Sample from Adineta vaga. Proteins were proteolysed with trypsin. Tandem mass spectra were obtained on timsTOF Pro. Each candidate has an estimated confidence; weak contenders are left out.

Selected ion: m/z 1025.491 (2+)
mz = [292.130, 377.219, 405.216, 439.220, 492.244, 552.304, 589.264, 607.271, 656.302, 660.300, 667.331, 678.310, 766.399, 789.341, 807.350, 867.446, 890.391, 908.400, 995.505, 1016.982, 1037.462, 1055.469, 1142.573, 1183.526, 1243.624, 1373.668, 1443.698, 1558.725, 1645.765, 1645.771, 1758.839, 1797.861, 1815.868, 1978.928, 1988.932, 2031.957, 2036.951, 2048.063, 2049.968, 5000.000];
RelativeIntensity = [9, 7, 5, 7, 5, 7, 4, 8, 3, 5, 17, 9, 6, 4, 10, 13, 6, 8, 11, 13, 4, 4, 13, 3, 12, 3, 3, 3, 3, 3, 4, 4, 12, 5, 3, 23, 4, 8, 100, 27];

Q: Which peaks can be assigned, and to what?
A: y3 (439.22) | y4 (552.30) | y5 (667.33) | y6 (766.40) | y7 (867.45) | y8 (995.51) | y9 (1142.57) | y10 (1243.62) | y17 (1978.93) | b7 (678.31) | b8 (807.35) | b9 (908.40) | b10 (1055.47) | b11 (1183.53) | b7-H2O (660.30) | b8-H2O (789.34) | b9-H2O (890.39) | b10-H2O (1037.46) | precursor-NH3++ (1016.98) | precursor (2049.97) | FGLS internal (405.22)

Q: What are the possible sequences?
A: AFGLSDSETFQTVDLYEK, high, 99%

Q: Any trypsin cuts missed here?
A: It has none.

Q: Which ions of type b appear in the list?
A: b7, b8, b9, b10 and b11.

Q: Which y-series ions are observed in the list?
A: y3, y4, y5, y6, y7, y8, y9, y10 and y17.